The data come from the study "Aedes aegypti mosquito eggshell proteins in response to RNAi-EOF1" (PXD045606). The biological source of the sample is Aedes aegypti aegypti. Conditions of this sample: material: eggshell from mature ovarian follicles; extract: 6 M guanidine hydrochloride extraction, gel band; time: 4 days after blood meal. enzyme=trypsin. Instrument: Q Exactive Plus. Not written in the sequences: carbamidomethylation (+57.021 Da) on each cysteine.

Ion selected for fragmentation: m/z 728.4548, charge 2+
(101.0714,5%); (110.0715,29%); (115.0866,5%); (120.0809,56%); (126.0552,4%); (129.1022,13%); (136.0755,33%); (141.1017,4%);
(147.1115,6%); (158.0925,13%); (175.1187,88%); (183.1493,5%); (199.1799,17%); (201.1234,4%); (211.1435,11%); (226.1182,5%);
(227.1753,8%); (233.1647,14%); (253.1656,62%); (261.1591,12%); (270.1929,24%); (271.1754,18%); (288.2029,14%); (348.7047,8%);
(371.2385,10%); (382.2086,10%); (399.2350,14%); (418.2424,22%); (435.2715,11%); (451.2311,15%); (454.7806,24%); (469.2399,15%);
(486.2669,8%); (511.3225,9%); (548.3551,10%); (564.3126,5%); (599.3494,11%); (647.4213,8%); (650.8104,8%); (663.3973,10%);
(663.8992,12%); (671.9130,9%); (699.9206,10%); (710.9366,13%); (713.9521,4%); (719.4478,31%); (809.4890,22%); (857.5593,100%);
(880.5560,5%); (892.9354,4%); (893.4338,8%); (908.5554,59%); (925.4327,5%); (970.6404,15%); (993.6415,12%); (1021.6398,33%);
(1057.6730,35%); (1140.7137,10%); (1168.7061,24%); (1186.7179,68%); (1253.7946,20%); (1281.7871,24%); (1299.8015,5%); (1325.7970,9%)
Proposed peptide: LRESLPLVIFLR, 99%
Elemental formula: C69H118N18O16 | Monoisotopic mass: 1454.8973 Da | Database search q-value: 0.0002 | Neutral mass: 1454.895 Da
Ions assigned:
(101.0714,5%) [?]; (110.0715,29%) [?]; (115.0866,5%) [?]; (120.0809,56%) [immonium F]; (126.0552,4%) [?]; (129.1022,13%) [?]; (136.0755,33%) [?]; (141.1017,4%) [?];
(147.1115,6%) [?]; (158.0925,13%) [y1-17]; (175.1187,88%) [y1]; (183.1493,5%) [internal LP-28]; (199.1799,17%) [?]; (201.1234,4%) [internal SL]; (211.1435,11%) [internal LP]; (226.1182,5%) [?];
(227.1753,8%) [?]; (233.1647,14%) [internal IF-28]; (253.1656,62%) [b2-17]; (261.1591,12%) [internal IF]; (270.1929,24%) [b2]; (271.1754,18%) [y2-17]; (288.2029,14%) [y2]; (348.7047,8%) [b6(2+)];
(371.2385,10%) [a3]; (382.2086,10%) [b3-17]; (399.2350,14%) [b3]; (418.2424,22%) [y3-17]; (435.2715,11%) [y3]; (451.2311,15%) [?]; (454.7806,24%) [b8(2+)]; (469.2399,15%) [b4-17];
(486.2669,8%) [b4]; (511.3225,9%) [b9(2+)]; (548.3551,10%) [y4]; (564.3126,5%) [?]; (599.3494,11%) [b5]; (647.4213,8%) [y5]; (650.8104,8%) [?]; (663.3973,10%) [y11-17(2+)];
(663.8992,12%) [y11-17(2+) 13C]; (671.9130,9%) [y11(2+)]; (699.9206,10%) [?]; (710.9366,13%) [?]; (713.9521,4%) [?]; (719.4478,31%) [precursor-18(2+)]; (809.4890,22%) [b7]; (857.5593,100%) [y7];
(880.5560,5%) [a8]; (892.9354,4%) [?]; (893.4338,8%) [?]; (908.5554,59%) [b8]; (925.4327,5%) [?]; (970.6404,15%) [y8]; (993.6415,12%) [a9]; (1021.6398,33%) [b9];
(1057.6730,35%) [y9]; (1140.7137,10%) [a10]; (1168.7061,24%) [b10]; (1186.7179,68%) [y10]; (1253.7946,20%) [a11]; (1281.7871,24%) [b11]; (1299.8015,5%) [?]; (1325.7970,9%) [y11-17]